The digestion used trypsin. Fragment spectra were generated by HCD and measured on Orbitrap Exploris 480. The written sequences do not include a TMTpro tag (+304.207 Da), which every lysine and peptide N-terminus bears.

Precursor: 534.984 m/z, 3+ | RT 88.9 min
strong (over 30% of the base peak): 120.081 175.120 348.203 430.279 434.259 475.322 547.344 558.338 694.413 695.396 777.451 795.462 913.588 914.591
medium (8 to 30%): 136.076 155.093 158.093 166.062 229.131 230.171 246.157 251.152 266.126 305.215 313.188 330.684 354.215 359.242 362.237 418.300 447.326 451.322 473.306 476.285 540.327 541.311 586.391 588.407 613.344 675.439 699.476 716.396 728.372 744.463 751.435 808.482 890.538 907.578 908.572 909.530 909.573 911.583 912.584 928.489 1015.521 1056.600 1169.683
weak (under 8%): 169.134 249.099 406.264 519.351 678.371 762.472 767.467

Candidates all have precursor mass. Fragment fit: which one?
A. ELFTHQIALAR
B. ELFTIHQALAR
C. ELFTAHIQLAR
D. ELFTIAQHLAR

B, peptide ELFTIHQALAR. b and y ion matches: 12 for A, 15 for B, 11 for C and 13 for D.

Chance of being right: 99%
Peak annotations: immonium F at 120.081; y1-NH3 at 158.093; y1 at 175.120; y2-NH3 at 229.131; y2 at 246.157; internal-IH at 251.152; internal-HQ at 266.126; whole tag at 305.215; internal-QAL at 313.188; y6^2 at 348.203; y3 at 359.242; a1 at 406.264; y4 at 430.279; b1 at 434.259; a2 at 519.351; y5-NH3 at 541.311; b2 at 547.344; y5 at 558.338; y6-NH3 at 678.371; b3 at 694.413; y6 at 695.396; a4 at 767.467; b4-H2O at 777.451; b4 at 795.462; y7 at 808.482; b5-H2O at 890.538; y8 at 909.530; y9 at 1056.600; y10 at 1169.683